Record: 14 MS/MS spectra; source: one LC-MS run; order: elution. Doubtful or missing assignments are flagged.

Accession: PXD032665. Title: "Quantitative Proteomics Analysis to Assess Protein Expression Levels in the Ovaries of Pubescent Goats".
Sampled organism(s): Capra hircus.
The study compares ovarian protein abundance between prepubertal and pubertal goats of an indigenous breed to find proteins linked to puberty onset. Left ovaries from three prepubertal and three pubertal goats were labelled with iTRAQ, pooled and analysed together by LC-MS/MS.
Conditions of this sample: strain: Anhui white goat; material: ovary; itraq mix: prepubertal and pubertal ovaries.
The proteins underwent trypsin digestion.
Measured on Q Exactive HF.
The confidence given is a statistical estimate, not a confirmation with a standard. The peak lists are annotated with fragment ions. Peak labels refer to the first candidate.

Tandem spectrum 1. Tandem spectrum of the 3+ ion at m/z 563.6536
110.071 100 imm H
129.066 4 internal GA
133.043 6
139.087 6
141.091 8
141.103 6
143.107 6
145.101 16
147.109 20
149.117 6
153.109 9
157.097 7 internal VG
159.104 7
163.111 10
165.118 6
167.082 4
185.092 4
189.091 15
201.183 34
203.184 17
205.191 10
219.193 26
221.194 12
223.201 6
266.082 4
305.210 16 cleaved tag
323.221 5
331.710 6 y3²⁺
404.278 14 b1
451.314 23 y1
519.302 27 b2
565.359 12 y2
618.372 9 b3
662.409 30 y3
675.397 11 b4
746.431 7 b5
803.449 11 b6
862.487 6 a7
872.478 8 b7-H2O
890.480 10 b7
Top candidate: (itraq8)-VN(deam)VGAGSHPNK(itraq8) (firm, 99%)
Mods: an iTRAQ 8-plex tag on the N-terminus, deamidation on N2 and an iTRAQ 8-plex tag on K11
Molecular formula: C59[13C]14H121N21[15N]2O22
Precursor mass error: -4.6 ppm
Intensity explained: 56%
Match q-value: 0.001
Stretches of unproven order: none

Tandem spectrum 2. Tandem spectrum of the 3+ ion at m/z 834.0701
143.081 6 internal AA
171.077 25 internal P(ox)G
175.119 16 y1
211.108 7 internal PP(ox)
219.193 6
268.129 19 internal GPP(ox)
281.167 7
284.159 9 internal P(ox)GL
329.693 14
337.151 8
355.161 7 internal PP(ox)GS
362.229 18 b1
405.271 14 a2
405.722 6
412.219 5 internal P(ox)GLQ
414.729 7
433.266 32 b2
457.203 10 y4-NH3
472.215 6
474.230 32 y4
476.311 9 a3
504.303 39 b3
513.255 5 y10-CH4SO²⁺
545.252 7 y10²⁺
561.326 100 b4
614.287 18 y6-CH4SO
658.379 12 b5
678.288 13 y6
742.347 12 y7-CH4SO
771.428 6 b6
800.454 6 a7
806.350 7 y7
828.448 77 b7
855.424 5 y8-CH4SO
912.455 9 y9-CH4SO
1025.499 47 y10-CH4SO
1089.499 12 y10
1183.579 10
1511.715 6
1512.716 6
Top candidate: (itraq8)-GAAGPP(ox)GPP(ox)GSAGTP(ox)GLQGM(ox)P(ox)GER (fair, 70%); alternatively something else (speculative, 30%)

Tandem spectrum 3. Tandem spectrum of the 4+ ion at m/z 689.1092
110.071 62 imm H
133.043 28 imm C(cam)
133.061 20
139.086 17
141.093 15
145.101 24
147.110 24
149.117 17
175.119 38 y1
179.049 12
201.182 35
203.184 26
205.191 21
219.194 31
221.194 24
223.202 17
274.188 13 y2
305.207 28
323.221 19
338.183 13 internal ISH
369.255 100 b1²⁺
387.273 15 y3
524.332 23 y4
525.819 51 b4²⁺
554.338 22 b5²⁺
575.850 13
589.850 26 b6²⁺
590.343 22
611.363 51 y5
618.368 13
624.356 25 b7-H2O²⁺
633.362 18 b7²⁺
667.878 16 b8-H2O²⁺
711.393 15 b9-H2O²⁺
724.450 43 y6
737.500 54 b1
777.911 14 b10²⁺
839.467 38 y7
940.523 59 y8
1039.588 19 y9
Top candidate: (itraq8)-K(itraq8)PTDGASSSN(deam)C(cam)VTDISHLVR (good, 85%); alternatively something else (speculative, 15%)
Mods: an iTRAQ 8-plex tag on the N-terminus, an iTRAQ 8-plex tag on K1, deamidation on N10 and carbamidomethylation on C11
Molecular formula: C101[13C]14H193N33[15N]2O40S
Precursor mass error: -7.2 ppm
Intensity explained: 66%
Stretches of unproven order: P2-D4, S8-N10

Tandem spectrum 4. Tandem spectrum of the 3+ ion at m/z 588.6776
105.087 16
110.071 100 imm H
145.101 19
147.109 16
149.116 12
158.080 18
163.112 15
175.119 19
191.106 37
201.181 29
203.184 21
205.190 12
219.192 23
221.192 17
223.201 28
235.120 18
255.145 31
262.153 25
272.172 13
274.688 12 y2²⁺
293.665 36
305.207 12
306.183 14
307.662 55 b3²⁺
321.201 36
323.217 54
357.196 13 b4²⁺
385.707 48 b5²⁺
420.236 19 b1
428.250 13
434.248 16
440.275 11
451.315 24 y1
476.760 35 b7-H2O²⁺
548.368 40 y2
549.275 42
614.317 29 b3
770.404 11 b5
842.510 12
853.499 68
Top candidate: (itraq8)-N(deam)GHVGISFVPK(itraq8) (firm, 99%)
Mods: an iTRAQ 8-plex tag on the N-terminus, deamidation on N1 and an iTRAQ 8-plex tag on K11
Molecular formula: C67[13C]14H130N20[15N]2O21
Precursor mass error: -4.6 ppm
Intensity explained: 36%
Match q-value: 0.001
Stretches of unproven order: G2-H3, I6-V9

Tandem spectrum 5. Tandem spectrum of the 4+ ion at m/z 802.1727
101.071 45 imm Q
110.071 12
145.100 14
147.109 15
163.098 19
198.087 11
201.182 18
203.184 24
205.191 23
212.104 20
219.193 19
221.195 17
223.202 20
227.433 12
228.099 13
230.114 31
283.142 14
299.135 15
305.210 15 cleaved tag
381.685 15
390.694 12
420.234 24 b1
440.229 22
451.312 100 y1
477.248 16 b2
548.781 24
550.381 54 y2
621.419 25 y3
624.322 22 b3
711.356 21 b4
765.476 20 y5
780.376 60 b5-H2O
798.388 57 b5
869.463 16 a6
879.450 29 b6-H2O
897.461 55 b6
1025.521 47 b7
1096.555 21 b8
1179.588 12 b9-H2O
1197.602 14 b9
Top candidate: (itraq8)-N(deam)GFSSVQATQLQTTQSVEGATGSAVK(itraq8) (good, 90%)
Mods: an iTRAQ 8-plex tag on the N-terminus, deamidation on N1 and an iTRAQ 8-plex tag on K26
Molecular formula: C122[13C]14H225N37[15N]2O49
Precursor mass error: -3.3 ppm
Intensity explained: 64%
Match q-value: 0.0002
Stretches of unproven order: Q10-T21, G22-S23

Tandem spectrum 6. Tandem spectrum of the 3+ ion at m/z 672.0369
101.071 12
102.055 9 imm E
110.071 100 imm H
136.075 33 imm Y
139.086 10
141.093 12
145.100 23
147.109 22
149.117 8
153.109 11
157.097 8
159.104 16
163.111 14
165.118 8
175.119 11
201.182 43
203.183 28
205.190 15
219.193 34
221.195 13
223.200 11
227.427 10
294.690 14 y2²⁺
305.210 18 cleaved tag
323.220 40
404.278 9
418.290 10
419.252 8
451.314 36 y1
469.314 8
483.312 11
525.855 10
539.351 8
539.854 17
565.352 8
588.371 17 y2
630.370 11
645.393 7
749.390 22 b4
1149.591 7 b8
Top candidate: (itraq8)-SLEDVTAEYIHK(itraq8) with an M+1 precursor (tentative, 45%); alternatively something else (tentative, 55%)

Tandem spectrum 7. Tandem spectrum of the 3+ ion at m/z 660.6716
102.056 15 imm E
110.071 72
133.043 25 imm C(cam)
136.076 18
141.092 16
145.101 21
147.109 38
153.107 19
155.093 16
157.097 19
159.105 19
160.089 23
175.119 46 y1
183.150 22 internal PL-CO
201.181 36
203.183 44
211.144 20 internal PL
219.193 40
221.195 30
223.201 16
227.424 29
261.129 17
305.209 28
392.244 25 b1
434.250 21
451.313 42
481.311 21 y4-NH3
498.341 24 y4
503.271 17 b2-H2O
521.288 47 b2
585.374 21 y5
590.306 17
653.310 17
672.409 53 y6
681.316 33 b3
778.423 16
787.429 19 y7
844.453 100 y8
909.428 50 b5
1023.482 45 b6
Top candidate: (itraq8)-SEC(cam)LN(deam)NIGDSSPLIR (good, 95%)
Mods: an iTRAQ 8-plex tag on the N-terminus, carbamidomethylation on C3 and deamidation on N5
Molecular formula: C75[13C]7H138N23[15N]O30S
Precursor mass error: -0.3 ppm
Intensity explained: 49%
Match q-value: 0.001
Stretches of unproven order: L4-N5, P12-I14

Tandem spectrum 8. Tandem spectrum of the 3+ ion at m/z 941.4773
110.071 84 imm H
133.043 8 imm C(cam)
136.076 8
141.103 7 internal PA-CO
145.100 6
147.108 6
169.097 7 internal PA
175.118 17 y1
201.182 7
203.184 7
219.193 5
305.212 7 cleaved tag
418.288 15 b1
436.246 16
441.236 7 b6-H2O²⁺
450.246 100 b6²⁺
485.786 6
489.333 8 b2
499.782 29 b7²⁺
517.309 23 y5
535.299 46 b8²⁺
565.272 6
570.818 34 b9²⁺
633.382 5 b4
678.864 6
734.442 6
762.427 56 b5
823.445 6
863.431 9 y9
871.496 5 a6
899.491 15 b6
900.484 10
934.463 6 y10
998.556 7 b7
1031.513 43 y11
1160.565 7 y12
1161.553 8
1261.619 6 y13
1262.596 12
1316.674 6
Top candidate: (itraq8)-LASGEHVAAFC(cam)LTEPASGSDAASIR with an M+1 precursor (firm, 99%)
Mods: an iTRAQ 8-plex tag on the N-terminus and carbamidomethylation on C11
Molecular formula: C113[13C]7H193N34[15N]O41S
Intensity explained: 82%
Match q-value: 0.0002
Stretches of unproven order: S3-G4, F10-L12, S17-D20, A21-I24

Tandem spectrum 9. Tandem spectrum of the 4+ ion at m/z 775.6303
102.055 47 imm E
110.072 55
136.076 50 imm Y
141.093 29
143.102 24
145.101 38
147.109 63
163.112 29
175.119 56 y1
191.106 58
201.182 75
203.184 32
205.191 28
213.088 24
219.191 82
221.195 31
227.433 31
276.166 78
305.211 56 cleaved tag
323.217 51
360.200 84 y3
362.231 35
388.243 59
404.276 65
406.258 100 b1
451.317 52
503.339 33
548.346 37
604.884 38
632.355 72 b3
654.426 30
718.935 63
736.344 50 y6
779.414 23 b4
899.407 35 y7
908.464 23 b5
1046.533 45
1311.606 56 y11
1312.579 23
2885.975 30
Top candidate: (itraq8)-TPEFEEFN(deam)GK(itraq8)PDSLYFNDGQR (good, 85%); alternatively something else (speculative, 15%)
Mods: an iTRAQ 8-plex tag on the N-terminus, deamidation on N8 and an iTRAQ 8-plex tag on K10
Molecular formula: C125[13C]14H203N33[15N]2O45
Precursor mass error: -5.2 ppm
Intensity explained: 35%
Stretches of unproven order: P2-E3, E6-K10, P11-L14, F16-D18, G19-Q20

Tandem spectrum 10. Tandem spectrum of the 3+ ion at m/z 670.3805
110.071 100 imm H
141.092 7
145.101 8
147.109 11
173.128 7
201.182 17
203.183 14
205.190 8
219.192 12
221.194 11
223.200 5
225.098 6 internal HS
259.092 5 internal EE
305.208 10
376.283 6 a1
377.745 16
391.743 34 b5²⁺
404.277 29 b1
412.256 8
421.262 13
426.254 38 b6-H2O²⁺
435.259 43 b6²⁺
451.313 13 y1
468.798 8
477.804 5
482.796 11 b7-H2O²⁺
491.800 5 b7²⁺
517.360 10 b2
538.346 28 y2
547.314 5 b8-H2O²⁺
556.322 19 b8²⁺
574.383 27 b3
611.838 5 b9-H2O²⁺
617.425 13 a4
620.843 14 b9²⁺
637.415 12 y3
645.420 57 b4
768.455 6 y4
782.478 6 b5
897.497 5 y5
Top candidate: (itraq8)-VLGAHSLEEMVSK(itraq8) with an M+1 precursor (firm, 99%)
Mods: an iTRAQ 8-plex tag on the N-terminus and an iTRAQ 8-plex tag on K13
Molecular formula: C74[13C]14H150N22[15N]2O26S
Intensity explained: 76%
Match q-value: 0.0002
Stretches of unproven order: none

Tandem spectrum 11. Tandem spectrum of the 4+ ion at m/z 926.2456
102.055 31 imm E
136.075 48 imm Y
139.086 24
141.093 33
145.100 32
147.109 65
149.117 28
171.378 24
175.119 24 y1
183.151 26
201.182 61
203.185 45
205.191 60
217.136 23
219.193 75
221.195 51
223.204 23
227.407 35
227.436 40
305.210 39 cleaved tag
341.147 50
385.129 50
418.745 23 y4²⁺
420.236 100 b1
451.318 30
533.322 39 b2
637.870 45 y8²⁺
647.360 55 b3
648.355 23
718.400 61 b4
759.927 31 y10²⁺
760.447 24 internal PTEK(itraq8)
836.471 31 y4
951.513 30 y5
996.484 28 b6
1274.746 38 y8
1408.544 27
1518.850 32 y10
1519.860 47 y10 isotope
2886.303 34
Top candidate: (itraq8)-DINAYN(deam)GEEPTEK(itraq8)LPFPIIDDK(itraq8)NR (good, 90%)
Mods: an iTRAQ 8-plex tag on the N-terminus, deamidation on N6, an iTRAQ 8-plex tag on K13 and an iTRAQ 8-plex tag on K22
Molecular formula: C144[13C]21H261N40[15N]3O52
Precursor mass error: -5.0 ppm
Intensity explained: 46%
Stretches of unproven order: Y5-N6, G7-L14, P15-F16, P17-I19, D21-N23

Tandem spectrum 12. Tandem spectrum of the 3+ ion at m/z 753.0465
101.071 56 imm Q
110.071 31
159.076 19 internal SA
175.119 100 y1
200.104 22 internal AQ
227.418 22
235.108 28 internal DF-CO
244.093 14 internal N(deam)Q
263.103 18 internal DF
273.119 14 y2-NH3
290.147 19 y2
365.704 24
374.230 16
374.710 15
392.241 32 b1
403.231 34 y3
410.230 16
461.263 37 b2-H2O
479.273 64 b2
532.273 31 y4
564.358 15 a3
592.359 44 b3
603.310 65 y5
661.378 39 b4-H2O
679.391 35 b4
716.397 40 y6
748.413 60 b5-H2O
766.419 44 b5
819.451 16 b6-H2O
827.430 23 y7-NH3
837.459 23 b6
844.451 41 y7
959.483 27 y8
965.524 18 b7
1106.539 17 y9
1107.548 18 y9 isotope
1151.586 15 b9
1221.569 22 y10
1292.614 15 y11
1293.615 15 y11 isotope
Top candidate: (itraq8)-SSLSSAQADFN(deam)QLAELDR (firm, 99%)
Mods: an iTRAQ 8-plex tag on the N-terminus and deamidation on N11
Molecular formula: C88[13C]7H153N26[15N]O36
Precursor mass error: -0.0 ppm
Intensity explained: 90%
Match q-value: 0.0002
Stretches of unproven order: none

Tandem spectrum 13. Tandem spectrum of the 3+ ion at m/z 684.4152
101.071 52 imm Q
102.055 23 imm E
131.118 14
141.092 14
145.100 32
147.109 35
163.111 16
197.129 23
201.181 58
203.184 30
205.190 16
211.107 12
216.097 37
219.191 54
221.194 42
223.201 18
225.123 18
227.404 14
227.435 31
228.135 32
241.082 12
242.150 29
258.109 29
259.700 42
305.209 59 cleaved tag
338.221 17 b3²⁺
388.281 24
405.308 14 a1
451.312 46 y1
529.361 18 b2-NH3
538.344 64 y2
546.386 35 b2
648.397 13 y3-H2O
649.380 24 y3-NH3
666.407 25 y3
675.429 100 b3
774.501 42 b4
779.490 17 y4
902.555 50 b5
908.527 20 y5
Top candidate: K(itraq8)LEVQLQELQSK(itraq8) (good, 95%)
Mods: an iTRAQ 8-plex tag on K1 and an iTRAQ 8-plex tag on K12
Molecular formula: C77[13C]14H159N23[15N]2O27
Precursor mass error: -0.5 ppm
Intensity explained: 50%
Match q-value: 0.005
Stretches of unproven order: K1-L2, L6-Q7

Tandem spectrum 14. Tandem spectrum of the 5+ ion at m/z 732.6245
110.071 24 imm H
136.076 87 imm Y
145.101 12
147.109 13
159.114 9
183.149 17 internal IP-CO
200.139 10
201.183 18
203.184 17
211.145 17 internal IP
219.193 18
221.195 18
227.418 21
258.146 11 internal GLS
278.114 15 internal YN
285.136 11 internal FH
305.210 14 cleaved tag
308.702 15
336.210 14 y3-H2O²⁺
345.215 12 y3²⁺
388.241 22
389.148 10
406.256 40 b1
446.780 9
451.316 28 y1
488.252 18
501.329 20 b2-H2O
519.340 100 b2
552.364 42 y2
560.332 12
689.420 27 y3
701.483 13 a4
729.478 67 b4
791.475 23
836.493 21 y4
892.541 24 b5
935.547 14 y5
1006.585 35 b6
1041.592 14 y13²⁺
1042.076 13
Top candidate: (itraq8)-TIPLYNLTGLSVSN(deam)GK(itraq8)DQLVVFHTK(itraq8) with an M+1 precursor (good, 85%); alternatively something else (speculative, 15%)
Mods: an iTRAQ 8-plex tag on the N-terminus, deamidation on N14, an iTRAQ 8-plex tag on K16 and an iTRAQ 8-plex tag on K25
Molecular formula: C146[13C]21H273N40[15N]3O47
Intensity explained: 72%
Stretches of unproven order: P3-L4, L7-V12, S13-V20